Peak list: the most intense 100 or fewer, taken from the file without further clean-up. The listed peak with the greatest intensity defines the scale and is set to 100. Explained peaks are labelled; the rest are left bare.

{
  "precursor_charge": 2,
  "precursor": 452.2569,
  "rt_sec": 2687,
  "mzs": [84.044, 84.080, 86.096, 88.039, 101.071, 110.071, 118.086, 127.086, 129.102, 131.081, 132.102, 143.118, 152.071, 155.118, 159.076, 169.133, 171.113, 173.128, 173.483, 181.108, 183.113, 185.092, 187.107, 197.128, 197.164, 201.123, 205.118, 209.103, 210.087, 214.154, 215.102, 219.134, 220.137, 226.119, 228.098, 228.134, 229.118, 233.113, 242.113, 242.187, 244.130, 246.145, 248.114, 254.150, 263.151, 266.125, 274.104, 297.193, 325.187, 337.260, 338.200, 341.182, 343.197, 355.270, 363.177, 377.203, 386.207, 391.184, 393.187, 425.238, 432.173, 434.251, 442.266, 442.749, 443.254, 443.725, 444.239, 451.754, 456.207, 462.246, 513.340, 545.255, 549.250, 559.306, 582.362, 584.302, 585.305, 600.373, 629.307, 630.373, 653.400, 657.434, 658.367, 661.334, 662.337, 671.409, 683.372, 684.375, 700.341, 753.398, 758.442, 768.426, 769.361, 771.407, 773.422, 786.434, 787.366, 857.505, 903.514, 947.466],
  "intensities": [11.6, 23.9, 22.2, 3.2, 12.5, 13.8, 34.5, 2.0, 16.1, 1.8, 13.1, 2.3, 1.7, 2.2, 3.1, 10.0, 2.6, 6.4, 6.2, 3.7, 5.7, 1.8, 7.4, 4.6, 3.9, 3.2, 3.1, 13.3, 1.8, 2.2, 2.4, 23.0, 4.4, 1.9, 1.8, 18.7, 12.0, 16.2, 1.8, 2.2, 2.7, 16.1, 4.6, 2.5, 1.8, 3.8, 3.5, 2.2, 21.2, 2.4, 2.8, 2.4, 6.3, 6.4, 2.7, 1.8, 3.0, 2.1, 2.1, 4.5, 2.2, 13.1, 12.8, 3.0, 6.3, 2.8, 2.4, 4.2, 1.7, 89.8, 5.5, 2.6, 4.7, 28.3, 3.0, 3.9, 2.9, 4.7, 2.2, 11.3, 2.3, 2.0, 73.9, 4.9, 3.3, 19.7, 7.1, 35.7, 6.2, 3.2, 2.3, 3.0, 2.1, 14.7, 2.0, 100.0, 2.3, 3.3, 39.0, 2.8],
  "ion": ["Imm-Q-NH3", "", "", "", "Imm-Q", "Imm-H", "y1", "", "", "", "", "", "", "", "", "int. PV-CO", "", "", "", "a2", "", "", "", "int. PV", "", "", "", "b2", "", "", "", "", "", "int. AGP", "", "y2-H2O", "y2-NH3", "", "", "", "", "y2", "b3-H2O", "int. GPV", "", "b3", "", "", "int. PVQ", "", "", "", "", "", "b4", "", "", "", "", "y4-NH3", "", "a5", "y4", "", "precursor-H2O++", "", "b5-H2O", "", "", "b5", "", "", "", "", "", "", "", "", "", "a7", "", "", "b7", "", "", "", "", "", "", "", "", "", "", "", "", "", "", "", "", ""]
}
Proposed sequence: HAGPVPVQV
Match confidence: near certain
Other contenders: -
Modified residues: none | Calculated mass: 902.4974 Da | Share of listed intensity explained: 42% | Bond coverage: 6 of 8 | Protein: EH domain-binding protein 1-like protein 1 (EHBP1L1, Q8N3D4) | Location: 123-131 | Species: Homo sapiens | Residues the ladder does not order: H1-A2, P6-V7
Further peaks fit a co-eluting peptide: KVDPSGVSL [z=2] - y1 132.102, y2 219.134, b3 343.197, y6 559.306, b6 584.302, b7 683.372

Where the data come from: Species sampled: Homo sapiens. Conditions of this sample: run type: fraction series; strain: SK-N-MC expressing HLA-A*02:01; material: cells; health: Ewing sarcoma; treatment: untreated; extract: HLA class I peptides (bb7.2 immunoprecipitation); fraction: 5. Digestion: none; peptides measured without protease treatment. Spectra from Orbitrap Fusion.